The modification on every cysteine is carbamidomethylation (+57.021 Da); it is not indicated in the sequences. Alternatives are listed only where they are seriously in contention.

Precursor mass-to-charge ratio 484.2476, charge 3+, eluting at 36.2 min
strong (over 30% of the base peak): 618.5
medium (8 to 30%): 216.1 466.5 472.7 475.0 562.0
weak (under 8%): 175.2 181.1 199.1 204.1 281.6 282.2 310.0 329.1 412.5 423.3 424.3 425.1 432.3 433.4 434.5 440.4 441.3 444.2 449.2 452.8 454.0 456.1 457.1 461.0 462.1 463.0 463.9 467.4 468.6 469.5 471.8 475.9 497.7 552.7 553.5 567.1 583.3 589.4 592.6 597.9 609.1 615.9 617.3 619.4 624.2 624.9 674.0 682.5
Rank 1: SQLQEYVQRDGK
Chance of being right: 99%
Modifications: none; Formula: C61H99N19O22; Calculated monoisotopic mass: 1449.7212 Da; Precursor error: -0.2 ppm; Share of listed intensity explained: 56%; Bonds covered: 6 of 11; Protein: Ribonuclease 3 (rnc, P51833); Residues: 178-189
Assigned peaks:
- 618.5: y10(2+)
- 562.0: y9(2+)
- 475.0: y4
- 216.1: b2
- 624.2: b10(2+)
- 433.4: y7(2+)
- 204.1: y2
- 329.1: b3
- 497.7: y8(2+)

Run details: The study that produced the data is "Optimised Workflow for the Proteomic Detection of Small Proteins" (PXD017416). organism=Bacillus subtilis subsp. subtilis str. 168. It compares small protein enrichment on small-pore solid phase material, alternative proteases to trypsin (Lys-C, Arg-C, chymotrypsin) and a proteogenomic search database, and applies the protocol to cells grown under 14 conditions. Experimental condition: strain: 168 trp+; material: cells; extract: Lys-C digest; method: LTQ Orbitrap Elite, CID. The protein sample was treated with trypsin for digestion. Tandem mass spectra were obtained by CID. Expect fragment mass errors of up to 0.5 m/z.